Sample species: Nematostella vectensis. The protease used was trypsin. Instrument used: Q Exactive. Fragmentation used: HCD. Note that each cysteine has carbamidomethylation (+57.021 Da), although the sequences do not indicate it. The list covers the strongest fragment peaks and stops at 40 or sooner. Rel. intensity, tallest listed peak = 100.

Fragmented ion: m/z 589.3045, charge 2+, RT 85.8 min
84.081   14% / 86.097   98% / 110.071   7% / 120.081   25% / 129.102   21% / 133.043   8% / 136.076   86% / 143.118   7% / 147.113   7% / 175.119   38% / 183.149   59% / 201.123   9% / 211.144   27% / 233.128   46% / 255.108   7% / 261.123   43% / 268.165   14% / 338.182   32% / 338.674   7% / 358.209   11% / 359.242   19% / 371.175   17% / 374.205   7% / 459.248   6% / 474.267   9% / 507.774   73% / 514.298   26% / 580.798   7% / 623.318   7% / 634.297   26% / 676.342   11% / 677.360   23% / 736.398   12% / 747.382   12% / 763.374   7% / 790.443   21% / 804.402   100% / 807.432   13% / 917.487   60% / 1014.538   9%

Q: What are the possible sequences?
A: YPLGLCDAIR [99%]

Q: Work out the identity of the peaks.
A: 86.097 imm(L/I); 133.043 imm(C(cam)); 136.076 imm(Y); 175.119 y1; 183.149 PL-CO internal; 211.144 PL internal; 233.128 a2; 261.123 b2; 268.165 PLG internal; 359.242 y3; 374.205 b3; 459.248 y8^2+; 474.267 y4; 507.774 y9^2+; 634.297 y5; 747.382 y6; 804.402 y7; 917.487 y8; 1014.538 y9

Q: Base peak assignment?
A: m/z 804.402 = y7; the last 7 residues (GLCDAIR), charge 1+.

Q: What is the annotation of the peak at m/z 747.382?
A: m/z 747.382 is due to y6, that is, the last 6 residues (LCDAIR), charge 1+.

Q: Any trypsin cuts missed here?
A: No missed sites.